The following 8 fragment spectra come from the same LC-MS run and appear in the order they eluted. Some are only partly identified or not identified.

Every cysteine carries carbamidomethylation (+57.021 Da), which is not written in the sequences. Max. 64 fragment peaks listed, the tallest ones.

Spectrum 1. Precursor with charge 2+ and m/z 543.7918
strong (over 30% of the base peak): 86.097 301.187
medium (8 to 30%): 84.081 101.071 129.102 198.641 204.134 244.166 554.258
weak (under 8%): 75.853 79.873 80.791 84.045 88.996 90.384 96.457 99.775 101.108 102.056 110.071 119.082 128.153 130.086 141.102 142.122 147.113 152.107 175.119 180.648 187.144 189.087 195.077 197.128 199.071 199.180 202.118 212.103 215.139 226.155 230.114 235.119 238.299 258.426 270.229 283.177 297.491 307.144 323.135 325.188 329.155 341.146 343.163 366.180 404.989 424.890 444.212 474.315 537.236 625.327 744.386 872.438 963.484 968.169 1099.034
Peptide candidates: none found
Measured neutral mass: 1085.569 Da

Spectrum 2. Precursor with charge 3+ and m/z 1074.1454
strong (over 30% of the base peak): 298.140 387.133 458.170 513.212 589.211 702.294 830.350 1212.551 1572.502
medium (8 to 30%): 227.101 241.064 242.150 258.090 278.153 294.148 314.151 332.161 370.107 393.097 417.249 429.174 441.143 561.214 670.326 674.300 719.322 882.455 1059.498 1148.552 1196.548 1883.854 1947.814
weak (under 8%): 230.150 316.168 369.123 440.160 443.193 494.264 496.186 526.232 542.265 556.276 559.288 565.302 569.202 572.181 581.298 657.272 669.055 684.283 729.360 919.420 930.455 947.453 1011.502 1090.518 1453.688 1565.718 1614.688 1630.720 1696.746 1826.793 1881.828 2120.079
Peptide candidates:
* CPEAMLQPSFLGM[Oxidation]ECSGIHETTYSSIMK (very likely)
Intensity explained: 57%
Bond coverage: 12 of 27
Taxon: Schistosoma mansoni
Measured neutral mass: 3219.414 Da
Fragment annotation: b3 = 387.133; b4 = 458.170; b5 = 589.211; b6 = 702.294; int. PEA = 298.140; b7 = 830.350; y10 = 1196.548; int. PSF = 332.161; b2 = 258.090; a6 = 674.300; int. PE = 227.101; int. LQ = 242.150; y9 = 1059.498; int. PSF-H2O = 314.151; y2 = 278.153; int. PEAMLQ = 670.326; a5 = 561.214; int. PEAML = 542.265; b3-H2O = 369.123; y13 = 1453.688; y8 = 930.455; b4-H2O = 440.160; b6-H2O = 684.283; int. AML = 316.168; y5 = 565.302

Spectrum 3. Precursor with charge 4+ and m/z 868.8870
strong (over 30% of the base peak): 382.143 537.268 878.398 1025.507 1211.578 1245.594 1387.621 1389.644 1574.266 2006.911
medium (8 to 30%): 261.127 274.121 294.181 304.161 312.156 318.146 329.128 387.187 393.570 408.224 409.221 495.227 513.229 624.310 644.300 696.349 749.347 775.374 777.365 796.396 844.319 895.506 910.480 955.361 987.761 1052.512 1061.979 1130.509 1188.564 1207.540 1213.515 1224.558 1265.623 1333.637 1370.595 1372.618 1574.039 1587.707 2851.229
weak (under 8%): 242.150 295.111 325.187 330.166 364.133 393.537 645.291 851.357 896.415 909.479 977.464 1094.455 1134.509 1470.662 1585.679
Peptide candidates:
* SFM[Oxidation]IQGGDFTNHDGTGGFSIYGDRFPDENFK (very likely)
Intensity explained: 37%
Bond coverage: 11 of 30
Measured neutral mass: 3471.519 Da
Fragment annotation: b3 = 382.143; y4 = 537.268; y18 = 2006.911; y11 = 1387.621; y7-H2O = 878.398; y2 = 294.181; y8 = 1052.512; y6 = 749.347; y10 = 1224.558; y3 = 408.224; b3-CH4SO = 318.146; y11-NH3 = 1370.595; b4 = 495.227; y10-NH3 = 1207.540; y7 = 896.415; b3-H2O = 364.133
Probable co-eluting peptide: VSCPVIGGHSGITILPVISQCSPHVSFPQDER/4 at m/z 869.19, with y2 = 304.161; y5 = 644.300; y8 = 977.464; y10 = 1211.578; b13 = 1265.623

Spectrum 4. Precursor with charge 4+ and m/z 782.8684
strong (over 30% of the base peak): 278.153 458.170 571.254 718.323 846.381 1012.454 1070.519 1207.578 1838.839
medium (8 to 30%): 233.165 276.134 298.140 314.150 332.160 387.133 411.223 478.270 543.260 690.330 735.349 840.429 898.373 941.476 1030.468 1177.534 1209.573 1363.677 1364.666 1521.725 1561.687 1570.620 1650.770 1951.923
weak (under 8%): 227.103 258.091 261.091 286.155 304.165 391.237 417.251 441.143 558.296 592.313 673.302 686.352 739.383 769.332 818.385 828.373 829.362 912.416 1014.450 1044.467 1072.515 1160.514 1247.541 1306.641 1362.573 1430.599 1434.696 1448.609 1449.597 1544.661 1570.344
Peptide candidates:
* CPEALFQPSFLGMESAGVHETTFNSIMK (near certain)
Intensity explained: 82%
Bond coverage: 23 of 27
Taxon: Schistosoma mansoni
Measured neutral mass: 3127.444 Da
Fragment annotation: b7 = 846.381; b5 = 571.254; y10 = 1207.578; y17 = 1838.839; b6 = 718.323; b4 = 458.170; y2 = 278.153; b9-H2O = 1012.454; y9 = 1070.519; y8 = 941.476; y14 = 1521.725; b3 = 387.133; a5 = 543.260; int. FQ = 276.134; int. PEA = 298.140; int. PSF-H2O = 314.150; y4 = 478.270; y12 = 1363.677; int. PSF = 332.160; b10 = 1177.534; y7 = 840.429; a6 = 690.330; int. PEAL = 411.223; b9 = 1030.468; y18 = 1951.923; y15 = 1650.770; y11 = 1306.641; y13 = 1434.696; a7 = 818.385; b2 = 258.091; y6 = 739.383; y3 = 391.237; int. PE = 227.103; int. PEALFQ = 686.352; int. PEALF = 558.296; b7-NH3 = 829.362; y5 = 592.313; b7-H2O = 828.373; int. ME = 261.091; b10-NH3 = 1160.514

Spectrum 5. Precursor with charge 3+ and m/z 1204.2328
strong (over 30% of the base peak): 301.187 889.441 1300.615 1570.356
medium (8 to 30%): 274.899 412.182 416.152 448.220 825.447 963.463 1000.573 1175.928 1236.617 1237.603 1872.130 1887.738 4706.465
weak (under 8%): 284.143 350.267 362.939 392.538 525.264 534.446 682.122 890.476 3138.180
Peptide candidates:
* LSNDFCLLSSGPNCGLSEFVLPANEPGSSIM[Oxidation]PGK (toss-up)
Measured neutral mass: 3609.677 Da
Fragment annotation: y13 = 1300.615; y9 = 889.441; y3 = 301.187; y13-CH4SO = 1236.617; y9-CH4SO = 825.447; b8 = 963.463; y4 = 448.220; b4-H2O = 412.182; y24^2 = 1237.603

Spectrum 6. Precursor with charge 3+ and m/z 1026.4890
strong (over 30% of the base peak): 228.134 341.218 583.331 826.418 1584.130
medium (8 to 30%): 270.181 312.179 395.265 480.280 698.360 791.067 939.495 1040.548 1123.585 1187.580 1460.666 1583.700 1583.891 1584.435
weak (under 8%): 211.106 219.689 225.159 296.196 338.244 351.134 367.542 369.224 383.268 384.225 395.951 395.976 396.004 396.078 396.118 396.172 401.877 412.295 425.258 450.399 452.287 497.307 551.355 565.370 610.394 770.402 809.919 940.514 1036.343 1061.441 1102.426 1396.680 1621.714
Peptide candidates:
* LNIVGLVGSIDNDFCGTDM[Oxidation]TIGADSALHR (very likely)
Intensity explained: 66%
Bond coverage: 13 of 28
Measured neutral mass: 3076.445 Da
Fragment annotation: b2 = 228.134; y8 = 826.418; y5 = 583.331; b3 = 341.218; y10 = 1040.548; y6 = 698.360; y11-CH4SO = 1123.585; int. IVG = 270.181; y2 = 312.179; y9 = 939.495; y11 = 1187.580; b5-NH3 = 480.280; y14 = 1460.666; y14-CH4SO = 1396.680; b6 = 610.394; int. NIVG = 384.225; b2-NH3 = 211.106; b5 = 497.307; y3 = 425.258; int. IVGL = 383.268

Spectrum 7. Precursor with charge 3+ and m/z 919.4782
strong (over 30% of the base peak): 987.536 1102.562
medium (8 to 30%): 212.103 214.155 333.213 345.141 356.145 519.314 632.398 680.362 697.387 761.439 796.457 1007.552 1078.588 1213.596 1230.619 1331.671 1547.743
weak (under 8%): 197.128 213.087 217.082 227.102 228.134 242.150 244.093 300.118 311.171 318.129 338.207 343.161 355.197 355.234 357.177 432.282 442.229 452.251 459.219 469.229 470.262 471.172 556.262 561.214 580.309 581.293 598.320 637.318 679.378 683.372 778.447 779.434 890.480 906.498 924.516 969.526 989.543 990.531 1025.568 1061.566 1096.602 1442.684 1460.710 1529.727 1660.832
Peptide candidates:
* QLIDQVVQTALSETQDPEEISVSVK (near certain)
Intensity explained: 91%
Bond coverage: 21 of 24
Taxon: Schistosoma mansoni
Measured neutral mass: 2755.413 Da
Fragment annotation: y9 = 987.536; y10 = 1102.562; y5 = 519.314; y12 = 1331.671; y3 = 333.213; b6 = 697.387; b6-NH3 = 680.362; int. PEE = 356.145; y14 = 1547.743; b9-H2O = 1007.552; y11 = 1230.619; b10-H2O = 1078.588; b7 = 796.457; y11-NH3 = 1213.596; y6 = 632.398; y7 = 761.439; a2 = 214.155; int. TQD = 345.141; int. DQ = 244.093; b5-NH3 = 581.293; b2 = 242.150; y13 = 1460.710; b7-NH3 = 779.434; b6-H2O = 679.378; int. PEEI = 469.229; b8 = 924.516; y14-H2O = 1529.727; b7-H2O = 778.447; b10 = 1096.602; int. DQV = 343.161; y15 = 1660.832; y8 = 890.480; b5 = 598.320; int. PE = 227.102; b3-NH3 = 338.207; y4 = 432.282; int. IDQ = 357.177; b4 = 470.262; b3 = 355.234; y9-H2O = 969.526; b9 = 1025.568; int. QV = 228.134; int. DPEE = 471.172; int. SE = 217.082; b4-H2O = 452.251; int. SET-H2O = 300.118; int. DQVV = 442.229; b5-H2O = 580.309; int. SET = 318.129; int. DP = 213.087; int. PEEIS = 556.262; b8-H2O = 906.498

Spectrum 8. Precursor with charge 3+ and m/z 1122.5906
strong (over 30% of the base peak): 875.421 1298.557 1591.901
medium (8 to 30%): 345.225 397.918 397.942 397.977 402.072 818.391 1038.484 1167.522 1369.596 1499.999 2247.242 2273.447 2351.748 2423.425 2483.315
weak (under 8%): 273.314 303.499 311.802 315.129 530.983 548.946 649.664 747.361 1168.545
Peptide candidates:
* LLGVHLLGPSAGELINEAVLAMEYGASAEDVAR (very likely)
Intensity explained: 40%
Bond coverage: 8 of 32
Taxon: Schistosoma mansoni
Measured neutral mass: 3364.750 Da
Fragment annotation: y12 = 1298.557; y9 = 875.421; y13 = 1369.596; y11 = 1167.522; y10 = 1038.484; y3 = 345.225; y8 = 818.391; y7 = 747.361; int. NEA = 315.129

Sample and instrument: This sample is of Schistosoma mansoni origin. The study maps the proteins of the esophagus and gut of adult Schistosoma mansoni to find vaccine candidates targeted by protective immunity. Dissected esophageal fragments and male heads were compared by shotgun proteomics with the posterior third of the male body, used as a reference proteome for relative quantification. Recorded for this sample: material: esophageal fragment; time: adult, 45 days after mouse infection. Enzyme used for proteolysis: trypsin.